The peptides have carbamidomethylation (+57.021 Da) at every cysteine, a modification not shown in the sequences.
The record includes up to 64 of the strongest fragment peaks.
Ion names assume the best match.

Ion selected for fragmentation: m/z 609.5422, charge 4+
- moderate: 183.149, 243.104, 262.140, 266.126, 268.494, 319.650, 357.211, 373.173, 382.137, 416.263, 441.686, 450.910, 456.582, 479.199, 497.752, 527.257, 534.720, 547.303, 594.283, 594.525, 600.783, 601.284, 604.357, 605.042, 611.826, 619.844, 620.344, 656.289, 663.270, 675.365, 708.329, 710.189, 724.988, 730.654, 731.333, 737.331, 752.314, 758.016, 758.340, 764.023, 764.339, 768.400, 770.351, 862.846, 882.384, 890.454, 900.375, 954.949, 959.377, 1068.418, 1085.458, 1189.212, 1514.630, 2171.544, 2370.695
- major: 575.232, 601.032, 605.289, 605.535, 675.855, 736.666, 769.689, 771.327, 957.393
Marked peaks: 262.14: y2, 266.13: HQ internal, 319.65: y5-H2O 2+, 357.21: b3, 373.17: y3-NH3, 382.14: HED internal, 416.26: b7-H2O 2+, 441.69: y7-H2O 2+, 450.91: b11 3+, 479.20: y8 2+, 527.26: y4, 534.72: y9-NH3 2+, 547.30: b9 2+, 575.23: y14 3+, 605.04: p-H2O 4+, 605.29: p-NH3 4+, 605.54: p-NH3 4+ 13C, 611.83: b10 2+, 663.27: y11-NH3 2+, 675.86: b11 2+, 736.67: y18 3+, 768.40: b13 2+, 769.69: y19 3+, 771.33: y6, 900.38: y7, 954.95: b16 2+, 957.39: y8, 1068.42: y9-NH3, 1085.46: y9
Potential peptides:
#1 KVEKVKHEDQ[Deamidated]QQGEDEHQDK (0.95)
#2 KVEKVKHEDQQ[Deamidated]QGEDEHQDK (0.05)
Modified residues: deamidation on Q10; Elemental formula: C100H159N31O40; Mass error: +1.5 ppm; Intensity explained: 66%; Cleavages seen: 12 of 19; Protein: Beta-casein (CSN2, P05814); Residues: 35-54; Protein's organism: Homo sapiens

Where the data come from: Species: Homo sapiens. The study asks whether peptides from dietary cow's milk proteins pass into human breast milk. Breast milk from mothers drinking a cup of bovine milk daily was compared, in blinded assays, with milk from mothers on a strict dairy-free diet, using LC-MS/MS peptide identification alongside Western blot and ELISA. Recorded for this sample: material: breast milk. Peptide fragmentation: HCD.